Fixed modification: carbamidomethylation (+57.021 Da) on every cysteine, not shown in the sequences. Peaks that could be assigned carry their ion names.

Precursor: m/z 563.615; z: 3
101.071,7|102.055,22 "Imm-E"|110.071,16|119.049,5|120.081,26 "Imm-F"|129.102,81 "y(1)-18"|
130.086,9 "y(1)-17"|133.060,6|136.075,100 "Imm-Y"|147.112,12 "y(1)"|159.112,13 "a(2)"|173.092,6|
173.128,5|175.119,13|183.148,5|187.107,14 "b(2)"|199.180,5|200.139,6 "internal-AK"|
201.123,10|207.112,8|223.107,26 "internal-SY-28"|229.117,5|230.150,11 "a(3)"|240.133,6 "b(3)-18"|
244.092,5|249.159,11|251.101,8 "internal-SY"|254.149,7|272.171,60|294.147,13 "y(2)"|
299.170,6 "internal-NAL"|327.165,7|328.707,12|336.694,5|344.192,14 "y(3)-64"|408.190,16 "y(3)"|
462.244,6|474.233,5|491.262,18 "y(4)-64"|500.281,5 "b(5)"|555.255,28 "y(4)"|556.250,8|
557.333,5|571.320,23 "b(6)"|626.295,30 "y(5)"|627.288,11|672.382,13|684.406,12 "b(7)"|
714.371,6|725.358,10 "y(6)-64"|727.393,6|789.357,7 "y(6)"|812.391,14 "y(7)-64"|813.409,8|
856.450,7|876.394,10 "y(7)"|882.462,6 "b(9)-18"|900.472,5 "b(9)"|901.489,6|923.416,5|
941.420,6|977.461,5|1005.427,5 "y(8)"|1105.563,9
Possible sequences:
1. VSAKNALESYAFNM[Oxidation]K (confident)
Matched intensity: 65% | Cleavages seen: 11 of 14 | From protein: Heat shock 70 kDa protein 1A (HSPA1A, P0DMV8) | Protein positions: 536-550 | Neutral mass: 1687.823 Da | Order not shown by the fragments: V1-S2, A3-N5

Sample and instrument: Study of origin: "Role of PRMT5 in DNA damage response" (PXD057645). The sample under study is from Homo sapiens. Conditions of this sample: treatment: untreated. Proteins were subjected to digestion with trypsin. For these measurements the instrument was Orbitrap Exploris 240 and fragmentation was done by HCD.